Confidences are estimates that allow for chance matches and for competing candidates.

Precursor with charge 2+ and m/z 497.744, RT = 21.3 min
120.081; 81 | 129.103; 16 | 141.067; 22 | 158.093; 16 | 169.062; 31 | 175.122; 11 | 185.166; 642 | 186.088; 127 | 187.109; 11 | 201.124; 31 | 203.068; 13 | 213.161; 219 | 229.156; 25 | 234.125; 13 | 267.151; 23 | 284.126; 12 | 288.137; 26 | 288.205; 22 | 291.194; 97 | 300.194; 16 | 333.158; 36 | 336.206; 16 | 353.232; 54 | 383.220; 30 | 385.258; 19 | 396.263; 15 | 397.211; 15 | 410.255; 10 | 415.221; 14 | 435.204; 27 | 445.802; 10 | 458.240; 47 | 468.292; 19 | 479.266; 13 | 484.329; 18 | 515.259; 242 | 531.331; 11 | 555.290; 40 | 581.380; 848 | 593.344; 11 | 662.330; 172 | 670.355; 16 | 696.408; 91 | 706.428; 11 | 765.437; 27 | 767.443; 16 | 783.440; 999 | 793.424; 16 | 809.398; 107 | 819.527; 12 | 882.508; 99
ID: ANFFGPGER
Match confidence: near certain, 99%
Modifications: none
Matched intensity: 19%
Backbone bonds with an ion: 5 of 8
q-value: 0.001
Precursor neutral mass: 993.473 Da
Fragment assignments: 120.081 imm F; 158.093 a2; 169.062 b2-NH3; 175.122 y1; 186.088 b2; 333.158 b3; 458.240 y4; 515.259 y5; 662.330 y6; 809.398 y7

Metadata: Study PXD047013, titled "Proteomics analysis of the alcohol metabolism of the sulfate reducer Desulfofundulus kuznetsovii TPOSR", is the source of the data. Species of origin: Desulfofundulus sp. TPOSR. Digested with trypsin. For these measurements the instrument was Orbitrap Exploris 480 and fragmentation was done by HCD.